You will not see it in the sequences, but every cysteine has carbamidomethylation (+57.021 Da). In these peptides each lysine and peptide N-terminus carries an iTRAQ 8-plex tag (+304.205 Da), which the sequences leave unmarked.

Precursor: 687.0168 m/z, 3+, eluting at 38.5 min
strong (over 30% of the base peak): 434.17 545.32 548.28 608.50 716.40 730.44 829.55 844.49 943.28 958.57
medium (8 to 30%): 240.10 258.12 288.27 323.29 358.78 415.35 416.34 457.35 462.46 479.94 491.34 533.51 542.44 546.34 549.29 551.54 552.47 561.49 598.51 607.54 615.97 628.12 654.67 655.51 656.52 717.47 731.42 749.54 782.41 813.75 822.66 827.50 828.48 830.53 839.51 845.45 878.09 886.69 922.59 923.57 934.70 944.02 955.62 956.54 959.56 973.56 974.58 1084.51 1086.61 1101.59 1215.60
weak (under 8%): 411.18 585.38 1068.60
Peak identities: b4 at 716.40, b14++ at 943.28, b2 at 548.28, b5 at 829.55, b8++ at 608.50, y7 at 844.49, b6 at 958.57, y4 at 545.32, y6 at 730.44, b1 at 434.17, b5 13C at 830.53, b12++ at 822.66, y3 at 416.34, y7 13C at 845.45, y8 at 973.56, b4 13C at 717.47, b13++ at 886.69, b6 13C at 959.56, y2 at 288.27, b7 at 1086.61, y7-NH3 at 827.50, y8-NH3 at 956.54, y9++ at 551.54, y9-H2O++ at 542.44, y4 13C at 546.34, y6 13C at 731.42, b8 at 1215.60, y9 at 1101.59, y14++ or b12-H2O++ at 813.75, b2 13C at 549.29, y7-NH3 13C at 828.48, y8 13C at 974.58, y10++ at 615.97, y9-NH3 at 1084.51, b7-H2O at 1068.60
Best candidate: ENPALEQENGQEQLR
Chance of being right: 99%
Modifications: only the fixed ones
Formula: C78[13C]7H139N26[15N]O32
Explained intensity: 75%
Backbone bonds with an ion: 12 of 14
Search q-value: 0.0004
Precursor neutral mass: 2058.029 Da

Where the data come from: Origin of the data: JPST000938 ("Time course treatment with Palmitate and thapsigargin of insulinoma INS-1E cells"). The biological material was derived from Rattus rattus. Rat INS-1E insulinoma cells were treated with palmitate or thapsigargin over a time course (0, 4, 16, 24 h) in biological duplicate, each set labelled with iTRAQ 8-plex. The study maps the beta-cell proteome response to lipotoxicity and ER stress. Recorded for this sample: material: INS-1E insulinoma cells; strain: INS-1E. Proteins were cut into peptides with trypsin. Peptides were fragmented with CID and the spectra were recorded on LTQ Orbitrap Velos. Low-resolution MS/MS; allow 0.5 m/z on fragment masses.